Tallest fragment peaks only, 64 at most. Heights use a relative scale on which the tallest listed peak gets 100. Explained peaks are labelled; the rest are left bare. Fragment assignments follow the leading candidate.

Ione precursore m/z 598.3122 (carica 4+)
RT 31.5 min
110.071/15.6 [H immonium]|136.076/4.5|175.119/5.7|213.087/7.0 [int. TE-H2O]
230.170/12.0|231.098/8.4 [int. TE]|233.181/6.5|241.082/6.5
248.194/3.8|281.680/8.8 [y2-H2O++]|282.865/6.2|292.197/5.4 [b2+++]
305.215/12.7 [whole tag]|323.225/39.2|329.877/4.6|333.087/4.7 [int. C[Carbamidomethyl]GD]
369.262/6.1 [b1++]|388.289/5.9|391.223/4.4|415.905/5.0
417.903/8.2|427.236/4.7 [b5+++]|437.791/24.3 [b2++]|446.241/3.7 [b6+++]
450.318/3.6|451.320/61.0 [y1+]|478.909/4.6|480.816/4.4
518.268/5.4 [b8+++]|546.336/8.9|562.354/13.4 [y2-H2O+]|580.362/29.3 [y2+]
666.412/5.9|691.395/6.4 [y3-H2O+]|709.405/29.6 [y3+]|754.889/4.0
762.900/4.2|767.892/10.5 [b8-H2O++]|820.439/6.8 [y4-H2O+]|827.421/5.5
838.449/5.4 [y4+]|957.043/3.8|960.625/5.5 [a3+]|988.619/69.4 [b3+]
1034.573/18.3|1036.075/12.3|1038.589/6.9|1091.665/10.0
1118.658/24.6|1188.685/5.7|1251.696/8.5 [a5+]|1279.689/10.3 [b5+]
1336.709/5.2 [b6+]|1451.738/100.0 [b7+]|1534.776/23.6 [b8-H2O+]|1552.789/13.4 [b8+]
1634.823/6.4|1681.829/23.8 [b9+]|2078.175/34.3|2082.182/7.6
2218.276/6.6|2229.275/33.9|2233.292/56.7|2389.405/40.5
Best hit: [TMTpro]-K[TMTpro]HNMC[Carbamidomethyl]GDTEEEK[TMTpro]
Chance of being right: 99%
Next best: none
Elemental formula: C81[13C]21H167N21[15N]6O33S2
Monoisotopic mass: 2389.2188 Da
Bond coverage: 10 of 11
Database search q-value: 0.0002
Organism: Rattus norvegicus
Neutral mass: 2389.220 Da
Residues whose order the peaks leave open: M4-C5

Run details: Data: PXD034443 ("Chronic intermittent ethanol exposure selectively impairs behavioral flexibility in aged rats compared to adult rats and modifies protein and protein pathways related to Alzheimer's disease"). In terms of species, the sample is from Rattus norvegicus. Sample conditions: material: hippocampus; time: young adult (8 weeks old at start); tmt mix: ethanol gavage and water gavage rats; fraction: 3. Enzyme: trypsin. The peptides were measured on Q Exactive HF.